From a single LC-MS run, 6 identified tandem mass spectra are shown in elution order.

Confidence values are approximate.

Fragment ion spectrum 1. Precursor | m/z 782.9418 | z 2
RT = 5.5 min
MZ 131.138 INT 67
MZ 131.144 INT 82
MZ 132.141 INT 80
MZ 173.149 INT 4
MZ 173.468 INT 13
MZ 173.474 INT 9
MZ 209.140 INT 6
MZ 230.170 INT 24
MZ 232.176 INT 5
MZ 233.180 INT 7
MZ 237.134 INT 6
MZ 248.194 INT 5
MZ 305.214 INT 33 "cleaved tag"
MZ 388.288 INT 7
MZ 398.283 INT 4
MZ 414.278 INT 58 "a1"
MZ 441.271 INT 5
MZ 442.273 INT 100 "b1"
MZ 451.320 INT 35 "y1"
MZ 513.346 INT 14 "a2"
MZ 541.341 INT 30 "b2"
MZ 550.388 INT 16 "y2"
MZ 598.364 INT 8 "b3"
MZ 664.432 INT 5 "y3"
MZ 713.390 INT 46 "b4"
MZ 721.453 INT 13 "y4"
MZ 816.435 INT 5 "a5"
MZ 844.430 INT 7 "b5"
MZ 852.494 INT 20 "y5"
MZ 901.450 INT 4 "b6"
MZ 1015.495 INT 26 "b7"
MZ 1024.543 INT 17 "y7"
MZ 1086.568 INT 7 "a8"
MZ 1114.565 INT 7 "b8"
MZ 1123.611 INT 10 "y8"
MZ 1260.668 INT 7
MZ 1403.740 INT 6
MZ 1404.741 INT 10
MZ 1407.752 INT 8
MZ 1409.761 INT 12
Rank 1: [iTRAQ8plex]-HVGDMGNVK[iTRAQ8plex] - 0.99
Precursor mass error: +2.4 ppm
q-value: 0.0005
Measured neutral mass: 1563.869 Da

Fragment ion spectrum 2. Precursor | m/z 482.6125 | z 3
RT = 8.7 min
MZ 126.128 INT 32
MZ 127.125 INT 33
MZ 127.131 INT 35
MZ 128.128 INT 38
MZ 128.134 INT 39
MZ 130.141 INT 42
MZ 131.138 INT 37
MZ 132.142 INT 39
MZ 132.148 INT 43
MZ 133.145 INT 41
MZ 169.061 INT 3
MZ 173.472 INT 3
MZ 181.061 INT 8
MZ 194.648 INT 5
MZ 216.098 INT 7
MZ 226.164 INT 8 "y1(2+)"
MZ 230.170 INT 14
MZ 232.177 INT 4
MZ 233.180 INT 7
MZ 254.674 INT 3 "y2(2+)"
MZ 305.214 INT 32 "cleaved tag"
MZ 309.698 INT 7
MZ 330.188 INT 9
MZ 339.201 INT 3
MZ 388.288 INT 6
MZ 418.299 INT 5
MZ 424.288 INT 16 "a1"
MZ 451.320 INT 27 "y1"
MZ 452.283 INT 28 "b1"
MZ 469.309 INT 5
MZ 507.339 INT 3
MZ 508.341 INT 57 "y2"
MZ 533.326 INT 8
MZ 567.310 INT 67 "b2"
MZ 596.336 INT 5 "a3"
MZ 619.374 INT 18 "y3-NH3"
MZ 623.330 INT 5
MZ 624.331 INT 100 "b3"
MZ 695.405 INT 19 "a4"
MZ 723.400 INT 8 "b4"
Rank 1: [iTRAQ8plex]-FDGVSQGK[iTRAQ8plex] - 0.99
Precursor mass error: +1.5 ppm
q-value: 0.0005
Measured neutral mass: 1444.816 Da

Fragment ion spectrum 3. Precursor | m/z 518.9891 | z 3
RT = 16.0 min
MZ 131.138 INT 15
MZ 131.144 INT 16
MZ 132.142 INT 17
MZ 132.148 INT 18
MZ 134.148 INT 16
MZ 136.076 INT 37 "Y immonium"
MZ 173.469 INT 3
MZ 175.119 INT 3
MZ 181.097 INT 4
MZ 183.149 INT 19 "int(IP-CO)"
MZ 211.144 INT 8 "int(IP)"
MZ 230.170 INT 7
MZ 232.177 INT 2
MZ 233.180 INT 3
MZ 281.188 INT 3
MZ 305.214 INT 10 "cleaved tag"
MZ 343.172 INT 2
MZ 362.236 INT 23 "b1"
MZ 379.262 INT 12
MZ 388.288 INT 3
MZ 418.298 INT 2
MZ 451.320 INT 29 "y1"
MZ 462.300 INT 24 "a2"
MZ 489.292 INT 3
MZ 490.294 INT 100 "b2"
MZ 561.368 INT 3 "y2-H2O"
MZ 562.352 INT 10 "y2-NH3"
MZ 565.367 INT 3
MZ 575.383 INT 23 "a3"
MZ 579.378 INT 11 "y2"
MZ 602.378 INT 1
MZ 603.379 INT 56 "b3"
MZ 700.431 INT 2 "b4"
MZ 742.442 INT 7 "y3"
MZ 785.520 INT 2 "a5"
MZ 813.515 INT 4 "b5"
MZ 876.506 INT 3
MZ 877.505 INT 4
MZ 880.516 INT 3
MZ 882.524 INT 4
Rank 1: [iTRAQ8plex]-GQIPLYQK[iTRAQ8plex] - 0.99
Precursor mass error: +4.1 ppm
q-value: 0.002
Measured neutral mass: 1553.945 Da

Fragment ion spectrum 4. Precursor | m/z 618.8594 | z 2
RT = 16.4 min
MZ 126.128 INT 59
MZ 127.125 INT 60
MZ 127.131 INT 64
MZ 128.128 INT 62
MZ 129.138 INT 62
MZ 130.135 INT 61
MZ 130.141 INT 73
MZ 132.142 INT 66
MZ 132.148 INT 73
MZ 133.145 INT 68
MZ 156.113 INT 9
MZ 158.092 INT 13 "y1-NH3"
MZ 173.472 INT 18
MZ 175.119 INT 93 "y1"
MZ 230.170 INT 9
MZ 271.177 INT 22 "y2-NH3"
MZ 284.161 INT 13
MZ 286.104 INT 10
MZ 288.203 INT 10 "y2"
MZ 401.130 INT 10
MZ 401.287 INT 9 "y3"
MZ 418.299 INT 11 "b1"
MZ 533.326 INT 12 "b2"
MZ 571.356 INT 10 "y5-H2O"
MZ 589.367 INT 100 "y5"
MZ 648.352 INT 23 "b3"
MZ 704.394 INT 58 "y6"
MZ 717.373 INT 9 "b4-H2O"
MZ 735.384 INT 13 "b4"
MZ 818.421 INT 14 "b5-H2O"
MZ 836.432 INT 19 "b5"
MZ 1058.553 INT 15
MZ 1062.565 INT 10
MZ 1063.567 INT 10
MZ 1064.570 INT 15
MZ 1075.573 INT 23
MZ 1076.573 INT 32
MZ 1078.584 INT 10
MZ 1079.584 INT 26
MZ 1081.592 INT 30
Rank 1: [iTRAQ8plex]-LDDSTLLR - 0.99
Precursor mass error: +1.2 ppm
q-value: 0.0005
Measured neutral mass: 1235.704 Da

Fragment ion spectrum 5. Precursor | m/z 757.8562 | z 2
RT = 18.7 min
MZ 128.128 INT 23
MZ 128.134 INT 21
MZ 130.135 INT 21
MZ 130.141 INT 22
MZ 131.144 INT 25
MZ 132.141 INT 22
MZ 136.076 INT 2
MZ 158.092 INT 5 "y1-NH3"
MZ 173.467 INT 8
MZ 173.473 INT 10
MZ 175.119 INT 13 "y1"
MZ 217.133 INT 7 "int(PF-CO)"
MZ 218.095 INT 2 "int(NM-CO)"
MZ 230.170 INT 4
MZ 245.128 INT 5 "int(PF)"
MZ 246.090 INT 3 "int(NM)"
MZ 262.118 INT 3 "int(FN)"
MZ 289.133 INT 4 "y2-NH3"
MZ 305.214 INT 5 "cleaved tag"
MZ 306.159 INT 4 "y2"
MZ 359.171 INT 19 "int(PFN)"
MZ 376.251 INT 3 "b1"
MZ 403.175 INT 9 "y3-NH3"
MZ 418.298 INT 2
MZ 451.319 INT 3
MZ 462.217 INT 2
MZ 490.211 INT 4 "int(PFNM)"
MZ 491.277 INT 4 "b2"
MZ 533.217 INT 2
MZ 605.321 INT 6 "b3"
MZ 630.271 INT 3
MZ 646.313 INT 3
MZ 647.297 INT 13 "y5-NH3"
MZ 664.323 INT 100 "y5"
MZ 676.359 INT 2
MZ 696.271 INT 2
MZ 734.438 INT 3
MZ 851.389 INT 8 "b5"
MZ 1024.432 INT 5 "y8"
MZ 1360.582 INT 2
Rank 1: [iTRAQ8plex]-ADNMDPFNMR - 0.99
Precursor mass error: +1.2 ppm
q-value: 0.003
Measured neutral mass: 1513.698 Da

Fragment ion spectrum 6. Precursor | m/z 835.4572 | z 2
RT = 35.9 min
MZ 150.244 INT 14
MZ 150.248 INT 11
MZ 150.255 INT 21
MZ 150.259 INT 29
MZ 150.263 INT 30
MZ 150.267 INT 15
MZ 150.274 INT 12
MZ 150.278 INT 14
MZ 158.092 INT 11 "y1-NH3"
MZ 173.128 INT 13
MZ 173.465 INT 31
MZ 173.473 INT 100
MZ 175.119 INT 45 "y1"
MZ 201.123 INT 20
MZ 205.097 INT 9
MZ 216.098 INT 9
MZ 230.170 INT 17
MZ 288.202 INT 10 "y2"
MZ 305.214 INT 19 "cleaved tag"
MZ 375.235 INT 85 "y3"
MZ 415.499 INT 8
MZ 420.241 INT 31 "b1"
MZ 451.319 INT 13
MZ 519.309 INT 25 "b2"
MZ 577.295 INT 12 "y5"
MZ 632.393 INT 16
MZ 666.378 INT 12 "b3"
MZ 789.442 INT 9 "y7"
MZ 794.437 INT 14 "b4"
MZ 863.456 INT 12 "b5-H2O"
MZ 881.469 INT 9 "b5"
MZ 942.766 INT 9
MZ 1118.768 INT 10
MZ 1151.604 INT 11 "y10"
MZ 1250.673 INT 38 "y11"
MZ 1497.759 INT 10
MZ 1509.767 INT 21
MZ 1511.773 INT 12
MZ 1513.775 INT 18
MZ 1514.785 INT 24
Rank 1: [iTRAQ8plex]-DVFQSLVSDSIR - 0.99
Precursor mass error: +0.5 ppm
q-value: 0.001
Measured neutral mass: 1668.900 Da

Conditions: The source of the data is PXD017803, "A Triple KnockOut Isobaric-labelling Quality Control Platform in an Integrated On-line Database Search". Derived from Saccharomyces cerevisiae. Yeast digests labelled with TMTpro following the SL-TMT protocol; analysed on Orbitrap Fusion/Fusion Lumos by real-time search SPS-MS3 or high-resolution MS2. Proteins were subjected to digestion with trypsin. Dissociation method: HCD.